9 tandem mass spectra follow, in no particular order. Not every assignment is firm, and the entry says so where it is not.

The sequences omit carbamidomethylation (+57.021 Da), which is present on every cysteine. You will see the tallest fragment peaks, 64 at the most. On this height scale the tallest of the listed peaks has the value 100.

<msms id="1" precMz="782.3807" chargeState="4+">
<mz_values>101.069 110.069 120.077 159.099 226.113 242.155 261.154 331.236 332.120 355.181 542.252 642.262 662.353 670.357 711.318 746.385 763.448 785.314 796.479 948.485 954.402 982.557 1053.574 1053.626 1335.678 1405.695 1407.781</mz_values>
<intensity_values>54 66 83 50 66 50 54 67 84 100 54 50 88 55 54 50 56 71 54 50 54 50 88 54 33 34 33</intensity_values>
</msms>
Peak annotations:
| m/z | ion |
|---|---|
| 331.236 | y3 |
| 662.353 | y6 |
| 796.479 | b7 |
| 982.557 | b8 |
| 1053.574 | b9 |
| 1407.781 | b12 |
| 355.181 | internal WAP |
| 542.252 | internal HFWA |
| 110.069 | immonium H |
Match: SLLVVHFWAPWAPQCAQMNEVMAELAK
Certainty: weak, 60%
Not ruled out: none of these (weak, 40%)
Precursor neutral mass: 3125.494 Da

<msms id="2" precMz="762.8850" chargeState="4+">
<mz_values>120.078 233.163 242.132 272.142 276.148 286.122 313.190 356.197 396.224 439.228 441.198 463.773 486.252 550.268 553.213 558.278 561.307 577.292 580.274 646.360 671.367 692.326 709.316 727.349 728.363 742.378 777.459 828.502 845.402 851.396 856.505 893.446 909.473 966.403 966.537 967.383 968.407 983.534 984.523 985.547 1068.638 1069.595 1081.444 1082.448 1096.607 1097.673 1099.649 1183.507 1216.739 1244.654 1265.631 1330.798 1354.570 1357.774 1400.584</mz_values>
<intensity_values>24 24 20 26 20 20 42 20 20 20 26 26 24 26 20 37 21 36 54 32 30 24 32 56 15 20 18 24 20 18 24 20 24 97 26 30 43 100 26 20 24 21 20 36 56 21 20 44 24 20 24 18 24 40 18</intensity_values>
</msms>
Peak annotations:
| m/z | ion |
|---|---|
| 580.274 | y5 |
| 709.316 | y6 |
| 966.403 | y8 |
| 1081.444 | y9 |
| 558.278 | b4 |
| 671.367 | b5 |
| 463.773 | b8 2+ |
| 983.534 | b9 |
| 1096.607 | b10 |
| 909.473 | b8-NH3 |
| 966.537 | b9-NH3 |
| 120.078 | immonium F |
Match: RCLQILAAGLFLPGSVGITDPCESGNFR
Certainty: strong, 90%
Modifications: only the fixed ones
Molecular formula: C133H214N38O40S2
Precursor mass error: -6.9 ppm
Explained intensity: 33%
Species: Homo sapiens
Precursor neutral mass: 3047.511 Da

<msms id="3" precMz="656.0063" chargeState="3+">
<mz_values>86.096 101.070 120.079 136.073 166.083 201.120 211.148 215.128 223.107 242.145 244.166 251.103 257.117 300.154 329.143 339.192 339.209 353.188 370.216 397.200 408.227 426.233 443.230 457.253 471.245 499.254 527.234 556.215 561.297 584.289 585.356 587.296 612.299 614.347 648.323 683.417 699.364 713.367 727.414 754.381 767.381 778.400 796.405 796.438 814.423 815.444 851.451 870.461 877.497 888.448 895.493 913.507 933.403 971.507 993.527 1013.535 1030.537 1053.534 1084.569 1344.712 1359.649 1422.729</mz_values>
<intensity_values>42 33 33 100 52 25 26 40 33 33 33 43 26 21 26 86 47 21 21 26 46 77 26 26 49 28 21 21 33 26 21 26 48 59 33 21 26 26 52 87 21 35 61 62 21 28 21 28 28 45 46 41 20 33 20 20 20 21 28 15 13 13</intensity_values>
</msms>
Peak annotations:
| m/z | ion |
|---|---|
| 754.381 | y6 |
| 1053.534 | y9 |
| 814.423 | b7 |
| 913.507 | b8 |
| 796.438 | b7-H2O |
| 895.493 | b8-H2O |
| 86.096 | immonium L/I |
| 120.079 | immonium F |
Match: TIQQLETVLGEPLQSYF
Certainty: strong, 90%
Modifications: none
Molecular formula: C90H140N20O29
Precursor mass error: -6.3 ppm
Explained intensity: 16%
Species: Homo sapiens
Precursor neutral mass: 1964.997 Da

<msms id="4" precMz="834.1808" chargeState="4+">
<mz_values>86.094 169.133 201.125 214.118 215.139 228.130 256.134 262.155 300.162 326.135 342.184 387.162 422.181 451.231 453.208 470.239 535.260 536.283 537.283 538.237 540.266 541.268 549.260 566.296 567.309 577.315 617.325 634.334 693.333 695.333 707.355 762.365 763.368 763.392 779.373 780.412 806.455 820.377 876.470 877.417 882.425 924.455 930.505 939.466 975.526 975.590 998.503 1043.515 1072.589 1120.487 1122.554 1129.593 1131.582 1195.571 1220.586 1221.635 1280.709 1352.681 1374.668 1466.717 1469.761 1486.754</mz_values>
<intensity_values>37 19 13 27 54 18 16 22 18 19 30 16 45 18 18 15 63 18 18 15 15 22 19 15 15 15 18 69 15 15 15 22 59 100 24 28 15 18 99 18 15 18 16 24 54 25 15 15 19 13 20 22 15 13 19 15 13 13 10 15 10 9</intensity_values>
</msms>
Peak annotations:
| m/z | ion |
|---|---|
| 262.155 | y2 |
| 422.181 | y3 |
| 535.260 | y4 |
| 634.334 | y5 |
| 763.368 | y6 |
| 876.470 | y7 |
| 975.526 | y8 |
| 1072.589 | y9 |
| 1129.593 | y10 |
| 1486.754 | y14 |
| 617.325 | y17 3+ |
| 214.118 | b2 |
| 1131.582 | b21 2+ |
| 1122.554 | b21-H2O 2+ |
| 470.239 | internal QNIN |
| 86.094 | immonium L/I |
Match: NVQNINLFVVDEVHLIGGENGPVLEVICSR
Certainty: strong, 90%
Modifications: only the fixed ones
Molecular formula: C146H237N41O46S
Precursor mass error: -7.4 ppm
Explained intensity: 40%
Species: Homo sapiens
Precursor neutral mass: 3332.694 Da

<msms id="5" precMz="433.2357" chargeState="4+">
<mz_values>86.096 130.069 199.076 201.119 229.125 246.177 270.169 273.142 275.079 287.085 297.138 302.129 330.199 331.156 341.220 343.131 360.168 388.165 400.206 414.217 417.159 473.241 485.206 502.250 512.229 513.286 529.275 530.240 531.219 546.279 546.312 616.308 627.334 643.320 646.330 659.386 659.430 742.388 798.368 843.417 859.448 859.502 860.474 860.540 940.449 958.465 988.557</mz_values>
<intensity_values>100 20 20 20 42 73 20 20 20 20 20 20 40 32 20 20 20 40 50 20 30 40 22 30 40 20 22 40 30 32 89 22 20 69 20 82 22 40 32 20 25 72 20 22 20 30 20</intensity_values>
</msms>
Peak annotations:
| m/z | ion |
|---|---|
| 246.177 | y2 |
| 546.312 | y4 |
| 659.386 | y5 |
| 330.199 | y5 2+ |
| 859.502 | y7 |
| 988.557 | y8 |
| 530.240 | b6 |
| 643.320 | b7 |
| 742.388 | b8 |
| 958.465 | b10 |
| 529.275 | y4-NH3 |
| 512.229 | b6-H2O |
| 940.449 | b10-H2O |
| 275.079 | internal GCG |
| 341.220 | internal ILN |
| 388.165 | internal IGCG |
| 86.096 | immonium L/I |
Match: AAIGCGIVESILNWVK
Certainty: very strong, 99%
Modifications: only the fixed ones
Molecular formula: C78H128N20O22S
Precursor mass error: -5.5 ppm
Explained intensity: 52%
Species: Homo sapiens
Precursor neutral mass: 1728.914 Da

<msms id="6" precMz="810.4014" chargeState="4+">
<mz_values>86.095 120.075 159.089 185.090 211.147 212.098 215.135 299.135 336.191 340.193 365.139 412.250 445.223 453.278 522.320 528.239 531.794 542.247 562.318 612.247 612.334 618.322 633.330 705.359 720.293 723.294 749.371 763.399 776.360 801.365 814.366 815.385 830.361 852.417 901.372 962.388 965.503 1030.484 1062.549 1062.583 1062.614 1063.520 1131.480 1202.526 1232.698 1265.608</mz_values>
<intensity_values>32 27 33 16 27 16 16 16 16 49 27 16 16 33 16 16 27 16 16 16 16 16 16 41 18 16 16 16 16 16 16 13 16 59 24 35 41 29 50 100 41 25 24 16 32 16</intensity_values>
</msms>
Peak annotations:
| m/z | ion |
|---|---|
| 618.322 | y5 |
| 705.359 | y6 |
| 852.417 | y7 |
| 965.503 | y8 |
| 1062.549 | y9 |
| 962.388 | b10 |
| 299.135 | b3-H2O |
| 528.239 | b6-H2O |
| 830.361 | b9-NH3 |
| 1131.480 | b11-NH3 |
| 86.095 | immonium L/I |
Match: QTSGATTEADWVPLELCFGIPLFSSELNR
Certainty: weak, 60%
Not ruled out: none of these (weak, 40%)
Precursor neutral mass: 3237.576 Da

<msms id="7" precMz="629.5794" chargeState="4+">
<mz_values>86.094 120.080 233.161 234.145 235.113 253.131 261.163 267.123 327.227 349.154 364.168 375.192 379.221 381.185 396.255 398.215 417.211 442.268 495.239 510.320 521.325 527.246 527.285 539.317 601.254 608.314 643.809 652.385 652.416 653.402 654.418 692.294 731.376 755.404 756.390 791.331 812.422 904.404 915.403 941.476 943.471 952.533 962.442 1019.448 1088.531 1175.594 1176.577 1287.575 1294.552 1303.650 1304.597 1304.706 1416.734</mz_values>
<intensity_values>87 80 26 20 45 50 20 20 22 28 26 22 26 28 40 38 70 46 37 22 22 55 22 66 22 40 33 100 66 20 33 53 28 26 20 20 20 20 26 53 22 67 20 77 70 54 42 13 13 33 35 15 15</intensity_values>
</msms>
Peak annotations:
| m/z | ion |
|---|---|
| 398.215 | y3 |
| 812.422 | y7 |
| 941.476 | y8 |
| 1088.531 | y9 |
| 1303.650 | y11 |
| 1416.734 | y12 |
| 442.268 | b4 |
| 539.317 | b5 |
| 652.416 | b6 |
| 952.533 | b9 |
| 381.185 | y3-NH3 |
| 643.809 | y11-NH3 2+ |
| 1176.577 | b21-NH3 2+ |
| 349.154 | internal SNF |
| 86.094 | immonium L/I |
| 120.080 | immonium F |
Match: KVVDPIVSNFLQSFETAIEHNK
Certainty: strong, 90%
Modifications: none
Molecular formula: C114H179N29O35
Precursor mass error: -9.3 ppm
Explained intensity: 39%
Species: Homo sapiens
Precursor neutral mass: 2514.288 Da

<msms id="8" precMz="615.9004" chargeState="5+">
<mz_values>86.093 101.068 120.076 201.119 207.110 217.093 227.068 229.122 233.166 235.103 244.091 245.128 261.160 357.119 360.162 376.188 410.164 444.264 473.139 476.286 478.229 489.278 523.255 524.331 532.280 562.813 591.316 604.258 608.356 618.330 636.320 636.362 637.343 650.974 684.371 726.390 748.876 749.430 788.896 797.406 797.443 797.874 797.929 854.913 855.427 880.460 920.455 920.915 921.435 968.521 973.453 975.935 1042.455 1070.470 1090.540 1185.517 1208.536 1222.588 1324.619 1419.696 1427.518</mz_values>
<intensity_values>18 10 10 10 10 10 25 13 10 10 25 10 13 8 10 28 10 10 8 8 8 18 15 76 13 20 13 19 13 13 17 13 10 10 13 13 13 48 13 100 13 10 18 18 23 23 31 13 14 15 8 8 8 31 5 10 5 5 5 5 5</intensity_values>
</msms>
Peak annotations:
| m/z | ion |
|---|---|
| 524.331 | y4 |
| 726.390 | y6 |
| 968.521 | y8 |
| 562.813 | y9 2+ |
| 748.876 | y12 2+ |
| 797.406 | y13 2+ |
| 854.913 | y14 2+ |
| 376.188 | b3 |
| 489.278 | b4 |
| 749.430 | b6 |
| 880.460 | b7 |
| 788.896 | y13-NH3 2+ |
| 618.330 | b5-H2O |
| 233.166 | internal LF-CO |
| 244.091 | internal DQ |
| 261.160 | internal LF |
| 360.162 | internal MLD |
Match: FDLLFIMLDQMDPEQDREISDHVLR
Certainty: strong, 90%
Modifications: none
Molecular formula: C135H211N35O43S2
Precursor mass error: -6.0 ppm
Explained intensity: 46%
Species: Homo sapiens
Precursor neutral mass: 3074.466 Da

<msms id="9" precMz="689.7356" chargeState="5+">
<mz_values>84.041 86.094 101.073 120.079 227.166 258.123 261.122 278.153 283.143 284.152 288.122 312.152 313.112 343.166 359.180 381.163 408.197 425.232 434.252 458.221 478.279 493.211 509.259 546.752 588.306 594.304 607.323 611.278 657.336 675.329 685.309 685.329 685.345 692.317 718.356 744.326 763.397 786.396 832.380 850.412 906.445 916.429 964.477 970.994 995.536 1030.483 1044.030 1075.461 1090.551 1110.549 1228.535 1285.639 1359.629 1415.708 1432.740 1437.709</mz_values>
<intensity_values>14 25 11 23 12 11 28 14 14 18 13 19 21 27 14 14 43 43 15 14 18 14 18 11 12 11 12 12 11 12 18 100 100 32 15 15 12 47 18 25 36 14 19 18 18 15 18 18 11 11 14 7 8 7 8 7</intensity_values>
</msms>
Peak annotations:
| m/z | ion |
|---|---|
| 278.153 | y2 |
| 685.345 | y5 |
| 343.166 | y5 2+ |
| 786.396 | y6 |
| 458.221 | y7 2+ |
| 692.317 | b6 |
| 546.752 | b10 2+ |
| 906.445 | b16 2+ |
| 1044.030 | b18 2+ |
| 261.122 | y2-NH3 |
| 408.197 | y3-NH3 |
| 1228.535 | y10-NH3 |
| 832.380 | b8-H2O |
| 1075.461 | b10-NH3 |
| 1415.708 | b13-NH3 |
| 288.122 | internal EAS |
| 478.279 | internal LINH |
| 86.094 | immonium L/I |
| 120.079 | immonium F |
Match: KASFEEASNQLINHIEQFLDTNETPYFMK
Certainty: strong, 90%
Modifications: none
Molecular formula: C154H230N38O50S
Precursor mass error: +2.1 ppm
Explained intensity: 45%
Species: Homo sapiens
Precursor neutral mass: 3443.642 Da

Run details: The sample is from Homo sapiens. The proteins underwent trypsin digestion. The mass spectrometer was TripleTOF 5600.